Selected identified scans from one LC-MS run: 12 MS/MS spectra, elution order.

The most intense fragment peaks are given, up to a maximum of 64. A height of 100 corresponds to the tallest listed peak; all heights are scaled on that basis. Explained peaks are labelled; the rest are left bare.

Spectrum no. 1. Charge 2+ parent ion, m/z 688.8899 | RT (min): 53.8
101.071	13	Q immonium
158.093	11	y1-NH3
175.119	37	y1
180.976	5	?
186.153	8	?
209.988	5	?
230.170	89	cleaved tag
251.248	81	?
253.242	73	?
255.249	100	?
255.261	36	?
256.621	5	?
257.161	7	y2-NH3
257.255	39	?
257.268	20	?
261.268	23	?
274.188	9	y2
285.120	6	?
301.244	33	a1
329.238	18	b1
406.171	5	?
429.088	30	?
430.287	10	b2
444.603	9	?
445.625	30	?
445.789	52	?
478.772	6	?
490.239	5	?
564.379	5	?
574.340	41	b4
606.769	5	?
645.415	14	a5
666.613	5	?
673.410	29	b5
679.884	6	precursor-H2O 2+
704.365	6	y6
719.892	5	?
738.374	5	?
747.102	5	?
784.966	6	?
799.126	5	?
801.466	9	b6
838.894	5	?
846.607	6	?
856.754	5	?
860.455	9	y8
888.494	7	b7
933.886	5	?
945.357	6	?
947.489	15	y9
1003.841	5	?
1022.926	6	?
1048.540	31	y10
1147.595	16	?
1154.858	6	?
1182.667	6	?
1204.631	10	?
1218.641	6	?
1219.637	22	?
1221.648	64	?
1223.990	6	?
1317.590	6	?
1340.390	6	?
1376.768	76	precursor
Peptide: (+229.16)-VTSGVQSSQVR
P(correct): 99%
Elemental formula: C54[13C]4H102N17[15N]O20; Share of listed intensity explained: 38%; Neutral mass: 1375.765 Da; Order not fixed by the main ion series: S8-Q9

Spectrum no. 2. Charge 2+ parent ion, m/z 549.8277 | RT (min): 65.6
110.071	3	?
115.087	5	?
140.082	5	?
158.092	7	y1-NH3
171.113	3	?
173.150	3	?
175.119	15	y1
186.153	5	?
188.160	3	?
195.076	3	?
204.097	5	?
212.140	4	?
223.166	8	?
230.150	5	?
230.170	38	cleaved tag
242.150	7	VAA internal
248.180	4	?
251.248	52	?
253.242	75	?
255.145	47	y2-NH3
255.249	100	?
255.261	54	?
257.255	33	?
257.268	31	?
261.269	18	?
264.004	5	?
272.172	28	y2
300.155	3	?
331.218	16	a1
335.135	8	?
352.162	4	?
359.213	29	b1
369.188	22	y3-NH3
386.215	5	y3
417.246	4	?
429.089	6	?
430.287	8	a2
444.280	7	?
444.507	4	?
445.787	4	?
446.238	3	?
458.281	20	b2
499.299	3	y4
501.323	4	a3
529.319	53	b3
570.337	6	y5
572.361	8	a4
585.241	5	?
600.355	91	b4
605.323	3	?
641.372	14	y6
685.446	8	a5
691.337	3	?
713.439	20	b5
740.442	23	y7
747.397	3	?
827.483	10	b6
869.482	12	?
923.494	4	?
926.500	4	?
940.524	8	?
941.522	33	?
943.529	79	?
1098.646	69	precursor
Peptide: (+229.16)-EVAAINPR
P(correct): 99%
Elemental formula: C45[13C]4H84N13[15N]O14; Share of listed intensity explained: 47%; Neutral mass: 1097.641 Da; Order not fixed by the main ion series: none

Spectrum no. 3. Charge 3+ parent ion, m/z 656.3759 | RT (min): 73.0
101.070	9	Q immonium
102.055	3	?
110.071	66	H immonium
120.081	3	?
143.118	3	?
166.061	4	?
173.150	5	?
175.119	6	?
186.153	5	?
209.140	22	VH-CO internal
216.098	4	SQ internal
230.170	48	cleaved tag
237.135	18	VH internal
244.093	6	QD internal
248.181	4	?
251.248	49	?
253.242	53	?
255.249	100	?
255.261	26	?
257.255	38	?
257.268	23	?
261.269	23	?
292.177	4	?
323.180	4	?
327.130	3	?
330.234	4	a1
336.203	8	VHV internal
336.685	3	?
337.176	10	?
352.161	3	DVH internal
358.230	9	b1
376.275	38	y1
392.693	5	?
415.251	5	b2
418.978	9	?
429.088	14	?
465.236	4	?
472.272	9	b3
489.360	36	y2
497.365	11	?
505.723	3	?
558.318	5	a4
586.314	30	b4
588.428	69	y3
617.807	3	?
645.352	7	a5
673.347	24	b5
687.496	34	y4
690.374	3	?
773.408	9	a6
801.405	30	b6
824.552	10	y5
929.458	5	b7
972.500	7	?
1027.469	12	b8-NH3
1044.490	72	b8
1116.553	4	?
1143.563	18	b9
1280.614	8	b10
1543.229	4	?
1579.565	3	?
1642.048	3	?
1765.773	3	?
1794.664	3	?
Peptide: (+229.16)-QGGNSQQDVHVVLK(+229.16)
P(correct): 99%
Elemental formula: C79[13C]8H145N23[15N]2O26; Share of listed intensity explained: 58%; Neutral mass: 1966.106 Da; Order not fixed by the main ion series: none

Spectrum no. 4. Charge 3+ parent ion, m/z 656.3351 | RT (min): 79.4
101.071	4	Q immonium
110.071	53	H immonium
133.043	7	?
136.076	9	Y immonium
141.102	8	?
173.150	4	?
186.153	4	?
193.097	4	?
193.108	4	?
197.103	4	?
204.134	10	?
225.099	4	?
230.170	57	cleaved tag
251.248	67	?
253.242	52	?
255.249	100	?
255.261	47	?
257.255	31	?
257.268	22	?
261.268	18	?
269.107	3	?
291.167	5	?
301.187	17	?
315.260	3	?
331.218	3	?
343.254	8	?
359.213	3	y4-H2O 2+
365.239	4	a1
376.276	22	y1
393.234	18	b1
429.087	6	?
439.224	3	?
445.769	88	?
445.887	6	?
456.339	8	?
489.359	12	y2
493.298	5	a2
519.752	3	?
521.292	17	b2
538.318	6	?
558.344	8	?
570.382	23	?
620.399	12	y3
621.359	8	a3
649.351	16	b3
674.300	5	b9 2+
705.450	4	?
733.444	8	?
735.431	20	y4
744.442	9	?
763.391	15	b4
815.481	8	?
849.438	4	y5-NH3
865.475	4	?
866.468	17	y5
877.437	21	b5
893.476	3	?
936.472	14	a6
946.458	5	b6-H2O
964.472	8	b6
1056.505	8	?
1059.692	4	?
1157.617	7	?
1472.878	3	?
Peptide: (+229.16)-YQQNNSHMDMLK(+229.16)
P(correct): 99%
Elemental formula: C78[13C]8H137N21[15N]2O25S2; Share of listed intensity explained: 36%; Neutral mass: 1965.983 Da; Order not fixed by the main ion series: none

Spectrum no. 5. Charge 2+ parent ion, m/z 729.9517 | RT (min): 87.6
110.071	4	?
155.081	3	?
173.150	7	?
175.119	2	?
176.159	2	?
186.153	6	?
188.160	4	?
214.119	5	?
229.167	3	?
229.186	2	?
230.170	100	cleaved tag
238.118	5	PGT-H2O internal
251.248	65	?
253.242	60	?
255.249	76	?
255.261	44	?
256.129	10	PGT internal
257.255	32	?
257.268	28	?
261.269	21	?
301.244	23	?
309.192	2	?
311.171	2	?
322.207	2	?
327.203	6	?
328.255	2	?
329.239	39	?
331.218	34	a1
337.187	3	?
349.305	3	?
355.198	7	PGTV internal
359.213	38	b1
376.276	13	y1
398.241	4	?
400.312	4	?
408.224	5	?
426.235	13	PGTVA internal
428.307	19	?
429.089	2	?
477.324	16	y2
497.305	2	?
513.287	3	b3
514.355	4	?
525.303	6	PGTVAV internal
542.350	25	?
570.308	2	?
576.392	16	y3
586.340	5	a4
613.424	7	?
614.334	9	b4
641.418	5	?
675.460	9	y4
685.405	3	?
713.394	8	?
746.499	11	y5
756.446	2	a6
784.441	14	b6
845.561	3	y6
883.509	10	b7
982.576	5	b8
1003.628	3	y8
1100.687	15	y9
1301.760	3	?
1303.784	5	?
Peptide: (+229.16)-EPGTVAVVTK(+229.16)
P(correct): 99%
Elemental formula: C60[13C]8H117N13[15N]2O19; Share of listed intensity explained: 39%; Neutral mass: 1457.889 Da; Order not fixed by the main ion series: none

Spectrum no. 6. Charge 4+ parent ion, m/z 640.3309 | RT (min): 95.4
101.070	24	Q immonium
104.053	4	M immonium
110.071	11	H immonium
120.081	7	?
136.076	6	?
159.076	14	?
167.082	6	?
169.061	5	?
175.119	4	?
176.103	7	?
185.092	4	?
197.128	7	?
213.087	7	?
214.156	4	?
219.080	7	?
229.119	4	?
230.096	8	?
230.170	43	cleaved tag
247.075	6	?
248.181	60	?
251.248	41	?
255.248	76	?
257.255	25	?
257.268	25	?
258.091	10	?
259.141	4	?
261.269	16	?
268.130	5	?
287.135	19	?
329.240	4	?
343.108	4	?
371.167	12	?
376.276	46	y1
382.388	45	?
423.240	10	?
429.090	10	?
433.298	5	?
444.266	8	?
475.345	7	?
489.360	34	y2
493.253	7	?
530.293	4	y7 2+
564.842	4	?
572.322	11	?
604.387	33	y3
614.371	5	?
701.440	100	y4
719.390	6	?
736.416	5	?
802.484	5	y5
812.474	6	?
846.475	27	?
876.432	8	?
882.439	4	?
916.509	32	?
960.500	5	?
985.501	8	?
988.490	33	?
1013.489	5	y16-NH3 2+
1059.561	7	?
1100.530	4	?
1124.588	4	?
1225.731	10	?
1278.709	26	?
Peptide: (+229.16)-TGQIDMVVSDHSPC(+57.02)TPDLK(+229.16)
P(correct): 90%
Elemental formula: C103[13C]8H182N26[15N]2O36S2; Share of listed intensity explained: 31%; Neutral mass: 2557.294 Da; Order not fixed by the main ion series: T1-S12, P13-C14

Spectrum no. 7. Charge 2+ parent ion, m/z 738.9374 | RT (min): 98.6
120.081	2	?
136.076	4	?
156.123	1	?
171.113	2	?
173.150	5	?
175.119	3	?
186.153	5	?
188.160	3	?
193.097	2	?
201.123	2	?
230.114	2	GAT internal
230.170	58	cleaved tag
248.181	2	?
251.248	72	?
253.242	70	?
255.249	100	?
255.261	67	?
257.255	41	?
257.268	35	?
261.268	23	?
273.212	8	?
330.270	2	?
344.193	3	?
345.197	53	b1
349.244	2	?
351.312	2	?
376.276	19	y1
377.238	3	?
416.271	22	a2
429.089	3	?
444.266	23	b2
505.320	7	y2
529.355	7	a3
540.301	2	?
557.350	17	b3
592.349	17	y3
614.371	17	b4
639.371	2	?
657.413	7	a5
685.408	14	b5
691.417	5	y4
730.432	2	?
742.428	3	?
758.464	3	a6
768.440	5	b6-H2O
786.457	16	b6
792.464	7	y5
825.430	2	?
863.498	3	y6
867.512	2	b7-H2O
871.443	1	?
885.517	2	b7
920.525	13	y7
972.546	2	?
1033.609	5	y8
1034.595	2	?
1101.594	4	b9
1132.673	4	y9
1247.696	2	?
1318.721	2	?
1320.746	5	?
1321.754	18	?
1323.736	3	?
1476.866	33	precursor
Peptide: (+229.16)-DVLGATVSEK(+229.16)
P(correct): 99%
Elemental formula: C59[13C]8H115N13[15N]2O21; Share of listed intensity explained: 42%; Neutral mass: 1475.860 Da; Order not fixed by the main ion series: none

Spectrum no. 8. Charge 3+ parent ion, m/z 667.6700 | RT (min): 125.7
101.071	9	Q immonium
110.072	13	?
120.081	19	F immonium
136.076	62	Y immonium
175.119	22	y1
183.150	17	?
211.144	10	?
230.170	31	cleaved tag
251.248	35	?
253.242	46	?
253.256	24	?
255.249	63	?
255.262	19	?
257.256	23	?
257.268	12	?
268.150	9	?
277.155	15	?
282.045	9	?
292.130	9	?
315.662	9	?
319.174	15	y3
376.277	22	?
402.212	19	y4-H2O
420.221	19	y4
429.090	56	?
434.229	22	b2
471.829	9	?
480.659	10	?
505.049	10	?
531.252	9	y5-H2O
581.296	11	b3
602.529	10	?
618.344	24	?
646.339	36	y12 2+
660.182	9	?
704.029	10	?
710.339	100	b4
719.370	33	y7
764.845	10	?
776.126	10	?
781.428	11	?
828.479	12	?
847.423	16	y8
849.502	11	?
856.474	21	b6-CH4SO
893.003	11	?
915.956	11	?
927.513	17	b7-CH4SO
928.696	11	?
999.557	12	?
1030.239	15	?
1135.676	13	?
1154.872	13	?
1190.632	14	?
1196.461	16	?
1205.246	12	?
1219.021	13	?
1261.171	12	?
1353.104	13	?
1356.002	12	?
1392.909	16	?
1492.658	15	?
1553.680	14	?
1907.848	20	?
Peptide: (+229.16)-M(+15.99)GFEPLAYQGLETGSR
P(correct): 99%
Elemental formula: C85[13C]4H138N21[15N]O28S; Share of listed intensity explained: 37%; Neutral mass: 1999.988 Da; Order not fixed by the main ion series: M1-G2, P5-Y8, G10-E12, G14-S15

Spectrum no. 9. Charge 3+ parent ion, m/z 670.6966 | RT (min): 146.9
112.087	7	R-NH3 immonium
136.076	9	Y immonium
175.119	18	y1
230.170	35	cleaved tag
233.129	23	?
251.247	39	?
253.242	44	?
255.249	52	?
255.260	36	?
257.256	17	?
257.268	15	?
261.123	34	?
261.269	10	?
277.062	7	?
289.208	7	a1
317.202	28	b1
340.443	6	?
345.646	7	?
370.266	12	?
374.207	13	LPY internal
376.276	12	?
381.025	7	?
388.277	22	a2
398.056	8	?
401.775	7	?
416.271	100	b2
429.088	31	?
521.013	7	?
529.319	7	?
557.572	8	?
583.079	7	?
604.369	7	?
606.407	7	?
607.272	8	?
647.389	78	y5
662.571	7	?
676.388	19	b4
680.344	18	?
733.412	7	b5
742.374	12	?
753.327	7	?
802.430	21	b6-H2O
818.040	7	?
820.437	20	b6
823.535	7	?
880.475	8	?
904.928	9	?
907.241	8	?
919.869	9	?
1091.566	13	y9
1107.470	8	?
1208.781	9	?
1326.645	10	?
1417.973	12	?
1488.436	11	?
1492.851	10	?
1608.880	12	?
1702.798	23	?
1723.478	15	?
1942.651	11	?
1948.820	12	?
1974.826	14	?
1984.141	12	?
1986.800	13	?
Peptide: (+229.16)-SVPYGSVDDTLPYLVR
P(correct): 99%
Elemental formula: C89[13C]4H145N20[15N]O28; Share of listed intensity explained: 37%; Neutral mass: 2009.068 Da; Order not fixed by the main ion series: P3-Y4, D8-L11, P12-V15

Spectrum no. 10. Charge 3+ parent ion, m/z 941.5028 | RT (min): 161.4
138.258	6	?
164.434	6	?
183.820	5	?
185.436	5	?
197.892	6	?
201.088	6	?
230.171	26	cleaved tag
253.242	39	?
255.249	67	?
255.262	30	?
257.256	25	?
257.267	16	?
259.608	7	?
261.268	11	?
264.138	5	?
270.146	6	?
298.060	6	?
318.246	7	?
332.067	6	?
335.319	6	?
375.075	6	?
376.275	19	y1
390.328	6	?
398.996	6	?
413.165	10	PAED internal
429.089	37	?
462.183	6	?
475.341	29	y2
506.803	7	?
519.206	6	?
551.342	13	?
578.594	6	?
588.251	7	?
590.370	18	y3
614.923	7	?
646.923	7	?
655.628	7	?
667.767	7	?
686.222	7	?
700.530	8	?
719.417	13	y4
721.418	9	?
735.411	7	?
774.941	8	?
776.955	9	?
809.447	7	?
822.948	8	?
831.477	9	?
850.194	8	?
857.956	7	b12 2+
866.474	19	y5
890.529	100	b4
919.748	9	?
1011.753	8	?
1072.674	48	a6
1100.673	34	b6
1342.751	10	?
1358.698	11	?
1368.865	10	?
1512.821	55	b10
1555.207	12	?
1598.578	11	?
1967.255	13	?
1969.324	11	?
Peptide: (+229.16)-TSK(+229.16)DPLPAEDMAEIFEDVK(+229.16)
P(correct): 90%
Elemental formula: C117[13C]12H207N24[15N]3O40S; Share of listed intensity explained: 40%; Neutral mass: 2821.487 Da; Order not fixed by the main ion series: T1-D4, P5-L6, P7-D10, M11-A12, E13-I14

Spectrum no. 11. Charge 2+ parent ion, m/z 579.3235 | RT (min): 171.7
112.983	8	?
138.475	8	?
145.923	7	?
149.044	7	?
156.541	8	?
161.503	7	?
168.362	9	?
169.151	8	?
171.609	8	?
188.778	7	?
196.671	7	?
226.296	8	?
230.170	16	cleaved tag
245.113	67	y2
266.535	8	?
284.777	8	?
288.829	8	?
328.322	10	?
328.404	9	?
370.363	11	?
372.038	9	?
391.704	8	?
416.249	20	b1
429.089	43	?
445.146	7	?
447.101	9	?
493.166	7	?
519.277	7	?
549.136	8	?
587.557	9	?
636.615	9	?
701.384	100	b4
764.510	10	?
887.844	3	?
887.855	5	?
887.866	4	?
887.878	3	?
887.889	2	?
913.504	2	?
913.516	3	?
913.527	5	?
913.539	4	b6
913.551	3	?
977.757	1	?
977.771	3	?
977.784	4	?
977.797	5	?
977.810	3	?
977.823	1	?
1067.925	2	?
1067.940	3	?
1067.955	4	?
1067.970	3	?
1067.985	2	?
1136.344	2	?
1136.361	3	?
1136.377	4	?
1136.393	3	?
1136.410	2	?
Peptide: (+229.16)-WIGDIVPE
P(correct): 85%
Elemental formula: C52[13C]4H85N10[15N]O15; Share of listed intensity explained: 38%; Neutral mass: 1156.632 Da; Order not fixed by the main ion series: I2-D4, I5-V6, P7-E8

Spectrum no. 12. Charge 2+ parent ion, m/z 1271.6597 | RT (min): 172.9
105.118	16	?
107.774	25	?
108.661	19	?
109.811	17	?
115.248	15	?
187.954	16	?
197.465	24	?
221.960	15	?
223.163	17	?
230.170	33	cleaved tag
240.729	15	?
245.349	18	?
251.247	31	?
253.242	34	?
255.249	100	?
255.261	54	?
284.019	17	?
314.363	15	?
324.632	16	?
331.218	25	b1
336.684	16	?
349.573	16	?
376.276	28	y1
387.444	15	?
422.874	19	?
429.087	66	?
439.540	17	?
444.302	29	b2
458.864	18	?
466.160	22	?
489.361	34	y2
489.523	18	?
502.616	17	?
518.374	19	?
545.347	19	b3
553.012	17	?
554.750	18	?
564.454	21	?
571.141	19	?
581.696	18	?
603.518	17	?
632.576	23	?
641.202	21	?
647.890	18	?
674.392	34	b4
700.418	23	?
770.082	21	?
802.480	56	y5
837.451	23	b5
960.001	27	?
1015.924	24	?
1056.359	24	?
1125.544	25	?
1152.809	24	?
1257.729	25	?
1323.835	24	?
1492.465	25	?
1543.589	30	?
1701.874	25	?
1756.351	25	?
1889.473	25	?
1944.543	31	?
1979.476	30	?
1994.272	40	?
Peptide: (+229.16)-TITEYATEVWGMEPTDLK(+229.16)
P(correct): 90%
Elemental formula: C109[13C]8H182N22[15N]2O36S; Share of listed intensity explained: 17%; Neutral mass: 2541.305 Da; Order not fixed by the main ion series: A6-E13, P14-D16

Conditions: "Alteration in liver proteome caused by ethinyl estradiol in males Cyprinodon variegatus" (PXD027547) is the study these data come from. The analysed material came from Cyprinodon variegatus. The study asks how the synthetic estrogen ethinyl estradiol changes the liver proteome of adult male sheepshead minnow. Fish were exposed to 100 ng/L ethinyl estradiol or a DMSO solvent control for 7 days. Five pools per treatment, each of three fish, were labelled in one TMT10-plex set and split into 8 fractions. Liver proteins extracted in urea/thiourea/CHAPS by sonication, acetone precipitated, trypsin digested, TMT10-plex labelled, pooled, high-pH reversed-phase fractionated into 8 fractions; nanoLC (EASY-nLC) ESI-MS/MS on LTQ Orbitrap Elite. Sample conditions: run type: fraction series; material: liver; sex: male; TMT mix: 5 ethinyl estradiol 100 ng/L pools and 5 solvent control (DMSO) pools; time: 7 days exposure. Proteins were subjected to digestion with trypsin. For these measurements the instrument was LTQ Orbitrap Elite.